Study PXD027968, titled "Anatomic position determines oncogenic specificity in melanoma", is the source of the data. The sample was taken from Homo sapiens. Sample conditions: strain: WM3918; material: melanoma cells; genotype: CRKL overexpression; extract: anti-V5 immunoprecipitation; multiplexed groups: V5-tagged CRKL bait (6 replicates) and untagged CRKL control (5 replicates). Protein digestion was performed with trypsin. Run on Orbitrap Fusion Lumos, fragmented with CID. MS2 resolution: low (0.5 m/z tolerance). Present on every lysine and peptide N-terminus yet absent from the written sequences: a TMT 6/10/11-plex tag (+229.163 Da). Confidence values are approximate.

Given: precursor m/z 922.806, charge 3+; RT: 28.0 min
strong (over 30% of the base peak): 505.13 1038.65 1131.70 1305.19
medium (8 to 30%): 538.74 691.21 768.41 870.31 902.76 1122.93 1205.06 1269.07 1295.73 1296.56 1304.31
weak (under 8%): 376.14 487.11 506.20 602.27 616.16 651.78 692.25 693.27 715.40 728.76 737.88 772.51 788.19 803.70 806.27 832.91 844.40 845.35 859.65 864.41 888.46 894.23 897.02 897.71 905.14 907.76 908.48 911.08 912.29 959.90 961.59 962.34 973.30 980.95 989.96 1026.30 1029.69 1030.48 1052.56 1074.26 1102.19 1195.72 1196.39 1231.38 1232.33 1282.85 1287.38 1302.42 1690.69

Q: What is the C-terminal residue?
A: Lysine (K)

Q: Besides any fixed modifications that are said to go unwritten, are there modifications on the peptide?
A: No, none to report.

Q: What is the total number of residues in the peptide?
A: The peptide is 18 residues long.

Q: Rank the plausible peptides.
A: QKEEEEATASERNDADEK
Match probability: 0.99
Not ruled out: none close

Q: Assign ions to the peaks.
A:
m/z 376.14: y1
m/z 505.13: y2
m/z 506.20: y2 13C
m/z 538.74: y7^2
m/z 602.27: y3-H2O
m/z 651.78: b7^2
m/z 691.21: y4
m/z 692.25: y4 13C
m/z 715.40: b2
m/z 728.76: b9-H2O^2
m/z 737.88: b9^2
m/z 768.41: y12^2
m/z 788.19: y5-H2O
m/z 806.27: y5
m/z 832.91: y13^2
m/z 844.40: b3
m/z 845.35: b3 13C
m/z 973.30: b4
m/z 980.95: b13^2
m/z 1026.30: y16^2
m/z 1038.65: b14^2
m/z 1122.93: b16-NH3^2 or b16-H2O^2
m/z 1131.70: b16^2
m/z 1205.06: y17^2
m/z 1231.38: b6
m/z 1232.33: b6 13C
m/z 1302.42: b7
m/z 1690.69: b11

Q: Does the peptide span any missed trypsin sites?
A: Yes, 2: after K2 and R12.

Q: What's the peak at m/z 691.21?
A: Assignment for m/z 691.21: y4, i.e. the last 4 residues (ADEK), charge 1+.

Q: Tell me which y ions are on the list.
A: y1, y2, y4, y5, y7, y12, y13, y16 and y17.

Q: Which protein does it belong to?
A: G patch domain-containing protein 4 (GPATCH4, Q5T3I0), residues 211 to 228.